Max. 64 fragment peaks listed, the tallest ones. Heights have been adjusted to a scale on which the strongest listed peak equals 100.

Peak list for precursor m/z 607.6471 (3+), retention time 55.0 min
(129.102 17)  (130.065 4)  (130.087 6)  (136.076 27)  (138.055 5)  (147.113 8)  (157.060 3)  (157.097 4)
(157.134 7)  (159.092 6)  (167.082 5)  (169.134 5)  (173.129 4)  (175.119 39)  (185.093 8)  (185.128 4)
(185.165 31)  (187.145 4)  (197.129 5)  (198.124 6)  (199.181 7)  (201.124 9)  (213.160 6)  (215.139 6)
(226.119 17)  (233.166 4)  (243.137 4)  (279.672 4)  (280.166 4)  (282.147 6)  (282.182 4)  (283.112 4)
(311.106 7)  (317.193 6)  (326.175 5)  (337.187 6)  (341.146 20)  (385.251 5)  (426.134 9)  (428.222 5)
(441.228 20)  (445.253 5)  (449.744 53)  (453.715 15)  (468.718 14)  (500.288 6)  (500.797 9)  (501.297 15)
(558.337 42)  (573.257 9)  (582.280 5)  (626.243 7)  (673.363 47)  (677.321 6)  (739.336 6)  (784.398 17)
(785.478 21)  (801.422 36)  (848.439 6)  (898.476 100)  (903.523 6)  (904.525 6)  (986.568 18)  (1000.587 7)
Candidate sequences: {"M[Oxidation]YDSLLALPQDLQAAR": "99%"}
Mods: oxidation on M1 | Elemental formula: C79H129N21O26S | Error: +3.1 ppm | Bonds covered: 10 of 15 | Source protein: Claudin-3 (Cldn3, Q9Z0G9) | Position in protein: 65-80 | Precursor neutral mass: 1819.919 Da
Explained peaks: 136.08 -> Imm-Y, 157.13 -> internal LA-CO, 173.13 -> internal SL-CO, 175.12 -> y1, 185.13 -> internal LA, 198.12 -> internal PQ-CO, 201.12 -> internal SL, 226.12 -> internal PQ, 279.67 -> y5++, 282.18 -> internal ALP, 283.11 -> a2, 311.11 -> b2, 317.19 -> y3, 337.19 -> y6++, 341.15 -> internal PQD, 426.13 -> b3, 428.22 -> y4-NH3, 441.23 -> y8-NH3++, 445.25 -> y4, 449.74 -> y8++, 558.34 -> y5, 673.36 -> y6, 739.34 -> b6, 784.40 -> y7-NH3, 801.42 -> y7, 898.48 -> y8

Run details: The sample under study is from Mus musculus. Conditions of this sample: strain: GAN-KP gastric cancer cells; material: extracellular vesicles from conditioned medium. Proteins were proteolysed with trypsin. Instrument = Q Exactive.